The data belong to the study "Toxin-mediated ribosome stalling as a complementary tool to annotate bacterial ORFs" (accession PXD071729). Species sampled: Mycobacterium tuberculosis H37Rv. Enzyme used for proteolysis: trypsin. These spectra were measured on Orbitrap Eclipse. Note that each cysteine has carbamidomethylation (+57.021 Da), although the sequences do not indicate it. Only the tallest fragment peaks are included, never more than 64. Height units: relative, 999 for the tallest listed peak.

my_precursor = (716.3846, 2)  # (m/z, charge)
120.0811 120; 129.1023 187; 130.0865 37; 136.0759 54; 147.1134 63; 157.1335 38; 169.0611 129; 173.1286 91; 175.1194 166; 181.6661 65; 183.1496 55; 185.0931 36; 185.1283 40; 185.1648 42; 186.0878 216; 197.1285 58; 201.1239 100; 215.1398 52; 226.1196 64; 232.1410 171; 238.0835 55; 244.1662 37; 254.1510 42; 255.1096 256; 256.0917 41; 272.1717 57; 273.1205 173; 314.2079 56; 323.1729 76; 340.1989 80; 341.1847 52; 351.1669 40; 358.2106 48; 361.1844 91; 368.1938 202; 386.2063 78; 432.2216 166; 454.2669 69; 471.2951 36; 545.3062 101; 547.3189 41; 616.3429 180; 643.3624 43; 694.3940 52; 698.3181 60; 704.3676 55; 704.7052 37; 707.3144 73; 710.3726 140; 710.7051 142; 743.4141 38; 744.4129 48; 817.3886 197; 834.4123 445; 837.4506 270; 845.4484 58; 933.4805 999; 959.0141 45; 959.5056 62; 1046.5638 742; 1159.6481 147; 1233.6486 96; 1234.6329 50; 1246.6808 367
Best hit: GQSLIVW[Dioxidation]AIAEGR
Confidence in the match: fairly confident, 90%
Modified residues: dioxidation on W7 | Molecular formula: C63H102N18O20 | Calculated monoisotopic mass: 1430.7518 Da | Explained intensity: 66% | Bond coverage: 11 of 12 | Organism: Mycobacterium tuberculosis | Observed mass: 1430.755 Da | Residues whose order the peaks leave open: G1-Q2
Annotated peaks: 933.4805 = y8 | 1046.5638 = y9 | 834.4123 = y7 | 1246.6808 = y11 | 255.1096 = b3-H2O | 186.0878 = b2 | 368.1938 = b4-H2O | 817.3886 = y7-NH3 | 616.3429 = y6 | 273.1205 = b3 | 232.1410 = y2 | 432.2216 = y4 | 175.1194 = y1 | 1159.6481 = y10 | 169.0611 = b2-NH3 | 545.3062 = y5 | 201.1239 = int. SL | 361.1844 = y3 | 173.1286 = int. SL-CO | 386.2063 = b4 | 314.2079 = int. SLI | 358.2106 = a4 | 256.0917 = b3-NH3 | 185.1283 = int. AI | 157.1335 = int. AI-CO